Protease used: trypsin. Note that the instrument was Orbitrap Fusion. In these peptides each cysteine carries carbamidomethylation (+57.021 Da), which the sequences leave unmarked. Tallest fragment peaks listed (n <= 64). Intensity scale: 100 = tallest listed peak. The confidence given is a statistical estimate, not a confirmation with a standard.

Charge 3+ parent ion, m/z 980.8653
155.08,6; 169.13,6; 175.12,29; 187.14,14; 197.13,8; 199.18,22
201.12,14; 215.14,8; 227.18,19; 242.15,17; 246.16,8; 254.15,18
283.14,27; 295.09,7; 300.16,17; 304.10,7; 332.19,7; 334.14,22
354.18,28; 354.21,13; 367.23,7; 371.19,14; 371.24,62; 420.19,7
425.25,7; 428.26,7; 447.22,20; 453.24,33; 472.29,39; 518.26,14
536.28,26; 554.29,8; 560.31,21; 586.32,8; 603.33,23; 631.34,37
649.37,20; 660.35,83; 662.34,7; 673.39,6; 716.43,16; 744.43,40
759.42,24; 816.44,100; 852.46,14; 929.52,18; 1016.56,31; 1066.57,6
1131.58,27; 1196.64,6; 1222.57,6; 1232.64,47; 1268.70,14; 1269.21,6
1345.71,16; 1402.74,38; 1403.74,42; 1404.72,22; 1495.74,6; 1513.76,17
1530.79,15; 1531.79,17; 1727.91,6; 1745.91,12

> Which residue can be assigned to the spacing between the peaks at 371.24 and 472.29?
That is a gap of 101.05, so it matches threonine (T) (residue mass 101.05).

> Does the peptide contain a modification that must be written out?
None.

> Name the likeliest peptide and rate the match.
ILFGELAPGQAVTIQGLTDSLGVGMTPVR [0.99]

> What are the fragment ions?
155.08 [PG internal], 169.13 [PV-CO internal], 175.12 [y1], 187.14 [TI-CO internal], 197.13 [PV internal], 199.18 [a2], 201.12 [VT internal], 215.14 [TI internal], 227.18 [b2], 242.15 [IQ internal], 283.14 [PGQ internal], 300.16 [GEL internal], 334.14 [FGE internal], 354.18 [APGQ internal], 354.21 [y3-NH3], 371.19 [GELA internal], 371.24 [y3], 447.22 [LFGE internal], 453.24 [PGQAV internal], 472.29 [y4], 554.29 [PGQAVT internal], 560.31 [b5], 603.33 [y5], 660.35 [y6], 673.39 [b6], 716.43 [a7], 744.43 [b7], 759.42 [y7], 816.44 [y8], 929.52 [y9], 1016.56 [y10], 1131.58 [y11], 1232.64 [y12], 1345.71 [y13], 1402.74 [y14], 1403.74 [y14 iso1], 1513.76 [y15-NH3], 1530.79 [y15], 1531.79 [y15 iso1], 1727.91 [y17-NH3]

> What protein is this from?
Transcriptional regulator, GntR family (SPO3470, Q5LMU2, Ruegeria pomeroyi), residues 30 to 58.

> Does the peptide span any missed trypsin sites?
Zero.